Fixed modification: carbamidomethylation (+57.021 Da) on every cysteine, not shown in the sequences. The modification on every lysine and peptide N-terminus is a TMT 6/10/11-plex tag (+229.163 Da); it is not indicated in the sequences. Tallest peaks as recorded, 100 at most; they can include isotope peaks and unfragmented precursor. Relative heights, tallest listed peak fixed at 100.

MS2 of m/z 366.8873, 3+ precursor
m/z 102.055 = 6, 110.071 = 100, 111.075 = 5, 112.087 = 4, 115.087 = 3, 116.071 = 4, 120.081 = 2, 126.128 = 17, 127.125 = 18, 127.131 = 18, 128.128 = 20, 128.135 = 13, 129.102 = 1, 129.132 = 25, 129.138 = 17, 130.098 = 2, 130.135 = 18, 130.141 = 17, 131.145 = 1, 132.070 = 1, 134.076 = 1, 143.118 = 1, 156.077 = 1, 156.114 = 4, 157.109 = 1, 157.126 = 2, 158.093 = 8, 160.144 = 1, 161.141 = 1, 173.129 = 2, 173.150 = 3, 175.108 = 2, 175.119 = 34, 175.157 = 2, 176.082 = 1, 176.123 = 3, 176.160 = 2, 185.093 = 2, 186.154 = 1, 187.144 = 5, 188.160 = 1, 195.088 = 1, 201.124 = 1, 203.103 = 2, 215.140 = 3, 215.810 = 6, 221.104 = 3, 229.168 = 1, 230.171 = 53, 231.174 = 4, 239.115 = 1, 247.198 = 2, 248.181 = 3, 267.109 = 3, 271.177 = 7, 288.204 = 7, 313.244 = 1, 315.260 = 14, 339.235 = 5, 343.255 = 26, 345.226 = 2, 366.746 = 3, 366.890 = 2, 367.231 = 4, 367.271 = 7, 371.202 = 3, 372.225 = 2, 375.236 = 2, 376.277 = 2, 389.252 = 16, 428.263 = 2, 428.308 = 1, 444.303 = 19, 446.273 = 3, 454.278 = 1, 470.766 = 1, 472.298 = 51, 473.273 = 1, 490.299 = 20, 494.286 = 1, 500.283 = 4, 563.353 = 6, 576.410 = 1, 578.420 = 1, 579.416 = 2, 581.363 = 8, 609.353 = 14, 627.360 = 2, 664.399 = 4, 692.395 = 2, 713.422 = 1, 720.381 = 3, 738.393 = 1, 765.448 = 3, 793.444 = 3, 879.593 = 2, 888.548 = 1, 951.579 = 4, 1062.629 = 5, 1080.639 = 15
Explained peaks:
y1: 175.119
y2: 288.204
y3: 389.252
y4: 490.299
y5: 627.360
b1: 343.255
b2: 472.298
b3: 609.353
y1-H2O: 157.109
y1-NH3: 158.093
y2-NH3: 271.177
y3-NH3: 372.225
y4-NH3: 473.273
y6-H2O: 738.393
b4-H2O: 692.395
b5-H2O: 793.444
a1: 315.260
a2: 444.303
a3: 581.363
precursor^3: 366.890
int(TT-CO): 175.108
int(TT-H2O): 185.093
int(TL-CO): 187.144
int(TT): 203.103
int(TL): 215.140
int(HT-H2O): 221.104
int(HT): 239.115
int(EH): 267.109
immonium E: 102.055
immonium H: 110.071
immonium R-NH3: 112.087
tag ion: 230.171
reporter: 126.128
reporter: 127.125
reporter: 127.131
reporter: 128.128
reporter: 128.135
reporter: 129.132
reporter: 129.138
reporter: 130.135
reporter: 130.141
reporter: 131.145
immonium H+i: 111.075
y1+i: 176.123
tag ion+i: 231.174
Putative IDs:
#1 LEHTTLR (high, 99%)
Modifications: only the fixed ones | Molecular formula: C45[13C]4H84N13[15N]O14 | Monoisotopic mass: 1097.6396 Da | Backbone bonds with an ion: 6 of 6 | Protein's organism: Homo sapiens

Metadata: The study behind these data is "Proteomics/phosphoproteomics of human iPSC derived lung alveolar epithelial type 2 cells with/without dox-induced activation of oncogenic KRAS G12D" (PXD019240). The sample comes from Homo sapiens. The sample: strain: iPSC line with NKX2-1 GFP and SFTPC tdTomato reporters; material: iPSC-derived alveolar epithelial type 2 cells; genotype: doxycycline-inducible KRAS G12D in AAVS1; extract: whole proteome; tmt mix: doxycycline vs vehicle. enzyme=trypsin. What were the spectra measured on? Q Exactive HF-X. The peak lists were processed by MaxQuant, which moves fragments of known charge to their 1+ m/z.